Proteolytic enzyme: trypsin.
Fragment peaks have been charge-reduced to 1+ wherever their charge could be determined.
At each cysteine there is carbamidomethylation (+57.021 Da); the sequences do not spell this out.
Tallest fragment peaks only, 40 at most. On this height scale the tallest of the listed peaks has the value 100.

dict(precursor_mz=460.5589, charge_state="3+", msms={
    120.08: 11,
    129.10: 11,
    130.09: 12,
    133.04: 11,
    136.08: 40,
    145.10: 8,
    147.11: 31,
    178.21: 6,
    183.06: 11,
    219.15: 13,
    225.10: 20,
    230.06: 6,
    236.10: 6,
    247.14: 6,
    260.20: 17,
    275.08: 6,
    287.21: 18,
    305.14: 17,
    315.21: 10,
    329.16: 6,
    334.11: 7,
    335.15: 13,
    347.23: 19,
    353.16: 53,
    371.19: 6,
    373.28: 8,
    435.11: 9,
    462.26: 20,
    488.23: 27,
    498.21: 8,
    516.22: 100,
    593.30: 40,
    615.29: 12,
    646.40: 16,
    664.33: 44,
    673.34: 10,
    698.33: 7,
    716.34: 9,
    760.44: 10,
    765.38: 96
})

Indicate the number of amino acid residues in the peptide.
Peptide length = 12 residues.

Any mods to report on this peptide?
No, there is none to report.

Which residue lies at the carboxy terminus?
It is lysine (K).

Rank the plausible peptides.
HSQYVTAMDSLK, 99%

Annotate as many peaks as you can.
mz,ion
147.11,y1 +K
260.20,y2 +L
347.23,y3 +S
462.26,y4 +D
593.30,y5 +M
664.33,y6 +A
765.38,y7 +T
225.10,b2 +HS
353.16,b3 +Q
516.22,b4 +Y
615.29,b5 +V
716.34,b6 +T
129.10,y1-H2O
130.09,y1-NH3
335.15,b3-H2O
498.21,b4-H2O
698.33,b6-H2O
488.23,a4
334.11,internal MDS
136.08,imm. Y